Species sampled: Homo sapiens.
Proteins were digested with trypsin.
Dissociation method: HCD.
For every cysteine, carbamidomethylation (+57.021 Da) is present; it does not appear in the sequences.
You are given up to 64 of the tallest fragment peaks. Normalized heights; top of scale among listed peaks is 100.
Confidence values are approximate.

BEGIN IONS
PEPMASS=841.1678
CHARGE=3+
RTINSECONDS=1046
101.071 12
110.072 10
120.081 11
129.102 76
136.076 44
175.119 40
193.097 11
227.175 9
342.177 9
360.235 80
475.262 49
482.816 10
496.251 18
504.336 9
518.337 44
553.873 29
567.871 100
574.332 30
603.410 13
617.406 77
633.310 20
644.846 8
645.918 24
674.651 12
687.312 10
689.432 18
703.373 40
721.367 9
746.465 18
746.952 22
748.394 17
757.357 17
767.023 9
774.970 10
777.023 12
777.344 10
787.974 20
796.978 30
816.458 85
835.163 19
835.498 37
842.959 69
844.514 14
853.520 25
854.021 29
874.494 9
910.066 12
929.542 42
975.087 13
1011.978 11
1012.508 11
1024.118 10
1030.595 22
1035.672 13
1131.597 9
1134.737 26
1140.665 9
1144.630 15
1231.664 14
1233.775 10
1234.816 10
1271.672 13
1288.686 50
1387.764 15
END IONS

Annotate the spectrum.
175.119 (y1 +R); 360.235 (y3 +GK); 475.262 (y4 +N[Deamidated]); 574.332 (y5 +V); 703.373 (y6 +E); 816.458 (y7 +I); 929.542 (y8 +I); 1030.595 (y9 +T); 1144.630 (y10 +N); 1231.664 (y11 +S); 1288.686 (y12 +G); 644.846 (y12++); 1387.764 (y13 +V); 1140.665 (y21++); 482.816 (b8++); 1035.672 (b9 +A); 518.337 (b9++); 1134.737 (b10 +V); 567.871 (b10++); 617.406 (b11++ +V); 645.918 (b12++ +G); 689.432 (b13++ +S); 796.978 (b15++ +NT); 853.520 (b16++ +I); 910.066 (b17++ +I); 1024.118 (b19++ +EV); 787.974 (b15-H2O++); 844.514 (b16-H2O++); 835.163 (p-H2O+++); 835.498 (p-NH3+++); 227.175 (int(II)); 854.021 (b16++ 13C)

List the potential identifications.
KIKDRLPLAVVGSNTIIEVN[Deamidated]GKR [99%]